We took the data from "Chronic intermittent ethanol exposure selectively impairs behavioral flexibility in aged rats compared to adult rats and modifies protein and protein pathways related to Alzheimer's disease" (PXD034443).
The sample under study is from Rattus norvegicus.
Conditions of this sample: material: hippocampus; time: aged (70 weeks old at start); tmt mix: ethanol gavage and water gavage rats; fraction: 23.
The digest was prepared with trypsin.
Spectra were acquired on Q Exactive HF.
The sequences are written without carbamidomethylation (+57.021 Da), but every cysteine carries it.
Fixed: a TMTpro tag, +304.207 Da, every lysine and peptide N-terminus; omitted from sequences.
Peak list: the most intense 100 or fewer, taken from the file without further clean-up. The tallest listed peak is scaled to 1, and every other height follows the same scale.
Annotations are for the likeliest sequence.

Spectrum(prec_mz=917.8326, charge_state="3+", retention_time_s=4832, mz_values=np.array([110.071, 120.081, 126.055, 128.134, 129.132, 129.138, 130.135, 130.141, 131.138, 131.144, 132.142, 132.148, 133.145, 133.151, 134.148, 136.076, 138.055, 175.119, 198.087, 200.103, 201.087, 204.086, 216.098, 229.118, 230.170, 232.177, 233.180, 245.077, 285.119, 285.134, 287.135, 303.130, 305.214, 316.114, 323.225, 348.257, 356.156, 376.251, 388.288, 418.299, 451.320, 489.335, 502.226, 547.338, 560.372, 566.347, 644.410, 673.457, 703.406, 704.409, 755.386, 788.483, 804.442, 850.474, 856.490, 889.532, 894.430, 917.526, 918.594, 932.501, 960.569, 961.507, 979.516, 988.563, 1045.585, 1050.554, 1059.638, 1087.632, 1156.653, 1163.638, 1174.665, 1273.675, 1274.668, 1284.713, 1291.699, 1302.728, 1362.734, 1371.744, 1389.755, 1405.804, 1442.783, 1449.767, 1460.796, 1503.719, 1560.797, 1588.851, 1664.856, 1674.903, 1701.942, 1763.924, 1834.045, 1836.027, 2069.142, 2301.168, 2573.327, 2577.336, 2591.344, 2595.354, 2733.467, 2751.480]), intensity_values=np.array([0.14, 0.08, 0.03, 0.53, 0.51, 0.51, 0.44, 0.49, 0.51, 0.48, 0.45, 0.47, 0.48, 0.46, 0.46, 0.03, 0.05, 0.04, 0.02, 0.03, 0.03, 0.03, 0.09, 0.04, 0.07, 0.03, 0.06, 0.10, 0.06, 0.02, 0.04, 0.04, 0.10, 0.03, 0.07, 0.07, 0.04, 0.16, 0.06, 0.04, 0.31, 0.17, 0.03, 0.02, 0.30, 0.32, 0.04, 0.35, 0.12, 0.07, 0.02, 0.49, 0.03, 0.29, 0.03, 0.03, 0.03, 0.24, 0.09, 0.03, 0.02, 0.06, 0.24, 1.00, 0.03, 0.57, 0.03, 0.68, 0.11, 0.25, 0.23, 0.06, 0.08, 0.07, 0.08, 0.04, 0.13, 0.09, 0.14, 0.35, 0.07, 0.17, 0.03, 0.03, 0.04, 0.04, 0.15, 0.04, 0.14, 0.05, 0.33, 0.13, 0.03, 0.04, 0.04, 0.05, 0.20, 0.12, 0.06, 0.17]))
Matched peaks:
mz,ion
988.56,b7
1087.63,b8
1050.55,y6
128.13,reporter ion
129.14,reporter ion
129.13,reporter ion
131.14,reporter ion
130.14,reporter ion
788.48,b5
133.15,reporter ion
131.14,reporter ion
132.15,reporter ion
134.15,reporter ion
133.15,reporter ion
132.14,reporter ion
130.14,reporter ion
673.46,b4
566.35,y2
451.32,y1
560.37,b3
850.47,y4
1163.64,y7
979.52,y5
1174.67,b9
2751.48,precursor
489.34,b2
1449.77,y10
376.25,b1
1664.86,y12
110.07,immonium H
1701.94,b14
1389.76,b11
1362.73,y9
703.41,y3
1156.65,b9-H2O
245.08,int DE
305.21,intact tag
1371.74,b11-H2O
216.10,int SQ
1274.67,y8-NH3
1291.70,y8
120.08,immonium F
704.41,y3 M+1
348.26,a1
1284.71,b10-H2O
1442.78,b12-H2O
961.51,y5-H2O
285.12,int SQS-H2O
1273.68,y8-H2O
1763.92,y13
1560.80,y11-NH3
1588.85,b13
229.12,int LD
1302.73,b10
2301.17,b19
287.14,int QSA
303.13,int SQS
1460.80,b12
200.10,int AQ
316.11,int DEA
1059.64,a8
201.09,int EA
960.57,a7
198.09,int SQ-H2O
285.13,int FH
Assignment: ALALDEAVSQSAQIAEFHDK
Chance of being right: 99%
Elemental formula: C109[13C]14H197N27[15N]4O39
Precursor mass error: +0.9 ppm
Backbone bonds with an ion: 18 of 19
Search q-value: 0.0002
Protein: Microtubule-actin cross-linking factor 1 (Macf1, D3ZHV2)
Order not fixed by the main ion series: E6-A7